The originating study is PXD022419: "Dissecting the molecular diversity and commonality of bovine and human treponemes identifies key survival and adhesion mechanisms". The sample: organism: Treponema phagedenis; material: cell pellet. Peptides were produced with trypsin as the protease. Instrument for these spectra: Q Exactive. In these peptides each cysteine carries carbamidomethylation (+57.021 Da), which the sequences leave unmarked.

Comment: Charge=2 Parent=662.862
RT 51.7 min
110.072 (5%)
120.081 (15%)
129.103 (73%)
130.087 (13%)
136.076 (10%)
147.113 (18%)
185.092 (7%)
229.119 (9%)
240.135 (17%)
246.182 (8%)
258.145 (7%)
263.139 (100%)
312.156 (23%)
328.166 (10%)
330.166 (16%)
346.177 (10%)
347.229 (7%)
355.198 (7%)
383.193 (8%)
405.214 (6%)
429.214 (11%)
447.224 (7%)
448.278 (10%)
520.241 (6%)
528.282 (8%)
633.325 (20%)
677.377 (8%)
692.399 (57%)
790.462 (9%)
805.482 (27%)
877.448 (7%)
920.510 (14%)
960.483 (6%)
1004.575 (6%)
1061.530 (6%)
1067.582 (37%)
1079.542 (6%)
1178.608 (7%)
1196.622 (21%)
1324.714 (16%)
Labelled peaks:
120.081: F immonium
129.103: y1-H2O+
130.087: y1-NH3+
147.113: y1+
229.119: internal DL
240.135: b2-H2O+
246.182: y2+
258.145: b2+
328.166: internal PFT-H2O
346.177: internal PFT
347.229: y3+
405.214: b3+
447.224: internal PFTT
448.278: y4+
520.241: b4+
633.325: b5+
692.399: y6+
805.482: y7+
877.448: b7+
920.510: y8+
960.483: b8-H2O+
1061.530: b9-H2O+
1067.582: y9+
1079.542: b9+
1178.608: b10+
1196.622: y10+
1324.714: prec+
Proposed peptides:
1) KEFDLPFTTVK (99%)
Modified residues: none
Theoretical neutral mass: 1323.7075 Da
Matched intensity: 67%
Neutral mass: 1323.709 Da
Stretches of unproven order: P6-F7